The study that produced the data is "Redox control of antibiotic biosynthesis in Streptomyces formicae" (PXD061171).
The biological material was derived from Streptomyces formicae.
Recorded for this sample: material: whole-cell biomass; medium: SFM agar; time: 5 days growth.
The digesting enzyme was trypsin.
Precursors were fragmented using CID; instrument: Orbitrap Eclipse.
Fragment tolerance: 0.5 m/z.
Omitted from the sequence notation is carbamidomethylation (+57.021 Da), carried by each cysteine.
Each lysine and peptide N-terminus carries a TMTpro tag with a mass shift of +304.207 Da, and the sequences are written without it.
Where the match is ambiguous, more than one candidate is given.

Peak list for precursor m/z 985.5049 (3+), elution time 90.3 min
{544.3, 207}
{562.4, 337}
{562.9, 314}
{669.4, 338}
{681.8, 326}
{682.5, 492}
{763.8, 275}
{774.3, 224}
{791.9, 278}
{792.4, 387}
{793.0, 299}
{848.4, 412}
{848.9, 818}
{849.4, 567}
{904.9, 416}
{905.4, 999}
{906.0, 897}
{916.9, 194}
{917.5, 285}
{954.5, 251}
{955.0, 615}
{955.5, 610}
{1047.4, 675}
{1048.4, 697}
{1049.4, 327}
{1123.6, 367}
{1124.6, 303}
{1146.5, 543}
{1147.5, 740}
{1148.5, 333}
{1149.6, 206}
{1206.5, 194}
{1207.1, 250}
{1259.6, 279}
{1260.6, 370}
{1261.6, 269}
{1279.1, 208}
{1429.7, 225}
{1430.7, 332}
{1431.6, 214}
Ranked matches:
#1 QVHPDLEPAAYGLLVCLDDSGPQR - very high
Modifications: only the fixed ones
Formula: C123[13C]7H205N33[15N]2O41S
Intensity explained: 45%
Precursor neutral mass: 2953.493 Da
Order taken from the database: Q1-H3, P4-E7, P8-A10, C16-L17, S20-R24
Matched peaks: 544.3: y(5) | 562.4: b(7) 2+ | 669.4: b(3) | 681.8: b(10) 2+ | 763.8: b(11) 2+ | 774.3: y(7) | 792.4: b(12) 2+ | 848.9: b(13) 2+ | 905.4: b(14) 2+ | 916.9: y(17) 2+ | 955.0: b(15) 2+ | 1047.4: y(9) | 1123.6: b(7) | 1124.6: b(7) iso1 | 1146.5: y(10) | 1206.5: b(19) 2+ | 1259.6: y(11) | 1429.7: y(13)